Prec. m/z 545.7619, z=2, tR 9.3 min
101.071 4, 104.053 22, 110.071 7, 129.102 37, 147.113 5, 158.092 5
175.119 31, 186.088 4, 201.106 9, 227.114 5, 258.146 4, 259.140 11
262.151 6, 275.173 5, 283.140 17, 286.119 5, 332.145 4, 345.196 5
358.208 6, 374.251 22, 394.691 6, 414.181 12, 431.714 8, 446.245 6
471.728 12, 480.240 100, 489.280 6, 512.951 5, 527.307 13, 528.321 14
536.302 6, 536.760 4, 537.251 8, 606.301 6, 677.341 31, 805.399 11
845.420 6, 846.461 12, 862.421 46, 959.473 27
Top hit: MPGQMGN[Deamidated]AKR (0.99)
Theoretical neutral mass: 1089.5059 Da
Mass error: +3.0 ppm
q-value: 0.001
From protein: Large ribosomal subunit protein uL3 (rplC, B2UMU0)
Position in protein: 163-172
Order taken from the database: M5-G6, A8-K9
Explained peaks:
- immonium Q, 101.071
- immonium M, 104.053
- y1-NH3+, 158.092
- y1+, 175.119
- internal-GQ, 186.088
- a2+, 201.106
- internal-PGQ, 283.140
- b3+, 286.119
- y3+, 374.251
- y7-NH3++, 394.691
- b4+, 414.181
- y8++, 431.714
- y9-NH3++, 471.728
- y9++, 480.240
- y4+, 489.280
- parent-H2O++, 536.760
- parent-NH3++, 537.251
- y6+, 677.341
- y7+, 805.399
- y8+, 862.421
- y9+, 959.473

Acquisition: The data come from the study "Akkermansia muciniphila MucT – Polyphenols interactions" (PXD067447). The specimen is from Akkermansia muciniphila ATCC BAA-835. The sample: strain: MucT (ATCC BAA-835); material: cells; medium: basal medium; treatment: vehicle control; time: 21 h. Protease used: trypsin. Precursors were fragmented using HCD; instrument: Orbitrap Exploris 480.